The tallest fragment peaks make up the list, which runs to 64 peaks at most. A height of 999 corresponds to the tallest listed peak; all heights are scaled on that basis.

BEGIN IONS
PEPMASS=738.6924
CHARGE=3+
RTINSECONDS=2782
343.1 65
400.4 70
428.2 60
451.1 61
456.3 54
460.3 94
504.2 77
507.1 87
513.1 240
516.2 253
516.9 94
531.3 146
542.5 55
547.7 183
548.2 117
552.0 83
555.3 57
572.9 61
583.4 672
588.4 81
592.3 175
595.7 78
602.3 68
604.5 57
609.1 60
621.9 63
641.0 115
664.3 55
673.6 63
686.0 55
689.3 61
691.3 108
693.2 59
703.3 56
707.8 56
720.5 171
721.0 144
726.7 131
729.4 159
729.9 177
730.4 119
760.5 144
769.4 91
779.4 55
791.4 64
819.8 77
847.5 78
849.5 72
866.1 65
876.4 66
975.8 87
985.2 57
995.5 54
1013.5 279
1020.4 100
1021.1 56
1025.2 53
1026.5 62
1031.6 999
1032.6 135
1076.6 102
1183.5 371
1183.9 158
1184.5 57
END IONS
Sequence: QLAEQAQQQSAPSSGTAADVAR (99%)
PTMs: none
Elemental formula: C89H148N30O36
Calculated monoisotopic mass: 2213.0673 Da
Matched intensity: 46%
Backbone bonds with an ion: 12 of 21
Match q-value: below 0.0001
Taxon: Prymnesium parvum
Order not fixed by the main ion series: Q1-Q7, Q8-S10, D19-V20
Peak assignments:
  460.3 y4
  531.3 y5
  602.3 y6
  703.3 y7
  760.5 y8
  847.5 y9
  1031.6 y11
  516.2 y11(2+)
  552.0 y12(2+)
  769.4 b7
  1183.5 b11
  592.3 b11(2+)
  641.0 b12(2+)
  985.2 b20(2+)
  1020.4 b21(2+)
  583.4 b11-H2O(2+)
  1032.6 y11 iso1

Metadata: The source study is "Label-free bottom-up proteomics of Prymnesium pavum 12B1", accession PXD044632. The analysed material came from Prymnesium parvum. Sample details: strain: 12B1; material: lyophilized cell pellet; extract: tryptic peptides (urea/SDS lysate). Peptides were produced with trypsin as the protease. Spectra were recorded on Orbitrap Fusion using CID fragmentation. The fragment scans are low resolution (about ±0.5 m/z).